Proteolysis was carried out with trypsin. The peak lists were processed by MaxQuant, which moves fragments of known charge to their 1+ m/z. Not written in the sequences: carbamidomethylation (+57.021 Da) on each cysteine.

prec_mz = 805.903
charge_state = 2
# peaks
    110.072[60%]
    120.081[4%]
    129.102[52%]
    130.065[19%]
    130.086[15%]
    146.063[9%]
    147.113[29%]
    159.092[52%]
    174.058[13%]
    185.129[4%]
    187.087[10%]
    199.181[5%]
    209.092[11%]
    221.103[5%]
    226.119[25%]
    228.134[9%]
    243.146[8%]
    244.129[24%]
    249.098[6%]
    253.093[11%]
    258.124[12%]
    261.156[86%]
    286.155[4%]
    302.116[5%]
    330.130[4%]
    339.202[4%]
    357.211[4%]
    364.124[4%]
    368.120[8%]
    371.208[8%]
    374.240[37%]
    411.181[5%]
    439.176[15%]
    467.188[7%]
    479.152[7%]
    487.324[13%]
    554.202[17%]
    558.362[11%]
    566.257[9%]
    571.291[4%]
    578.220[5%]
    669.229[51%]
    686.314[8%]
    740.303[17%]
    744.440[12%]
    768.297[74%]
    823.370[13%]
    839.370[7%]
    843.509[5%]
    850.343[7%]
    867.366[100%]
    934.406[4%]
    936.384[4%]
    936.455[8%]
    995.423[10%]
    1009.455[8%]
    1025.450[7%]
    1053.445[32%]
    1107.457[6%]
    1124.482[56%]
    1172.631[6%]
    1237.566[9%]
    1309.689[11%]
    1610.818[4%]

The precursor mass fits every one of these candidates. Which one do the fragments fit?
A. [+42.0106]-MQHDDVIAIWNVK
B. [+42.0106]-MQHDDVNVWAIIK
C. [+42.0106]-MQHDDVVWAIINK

C, [+42.0106]-MQHDDVVWAIINK. Compare the matched b and y ions: 10 for A, 10 for B and 19 for C.

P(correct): 0.99
Assignments: [(147.113, "y1"), (261.156, "y2"), (374.240, "y3"), (487.324, "y4"), (558.362, "y5"), (744.440, "y6"), (843.509, "y7"), (1172.631, "y10"), (1309.689, "y11"), (174.058, "b1"), (302.116, "b2"), (439.176, "b3"), (554.202, "b4"), (669.229, "b5"), (768.297, "b6"), (867.366, "b7"), (1053.445, "b8"), (1124.482, "b9"), (1237.566, "b10"), (129.102, "y1-H2O"), (130.086, "y1-NH3"), (243.146, "y2-H2O"), (244.129, "y2-NH3"), (357.211, "y3-NH3"), (850.343, "b7-NH3"), (1107.457, "b9-NH3"), (146.063, "a1"), (411.181, "a3"), (740.303, "a6"), (839.370, "a7"), (1025.450, "a8"), (185.129, "internal AI"), (228.134, "internal IN"), (253.093, "internal HD"), (258.124, "internal WA"), (286.155, "internal VW"), (330.130, "internal DDV"), (368.120, "internal HDD"), (371.208, "internal WAI"), (467.188, "internal HDDV"), (110.072, "imm H"), (159.092, "imm W")]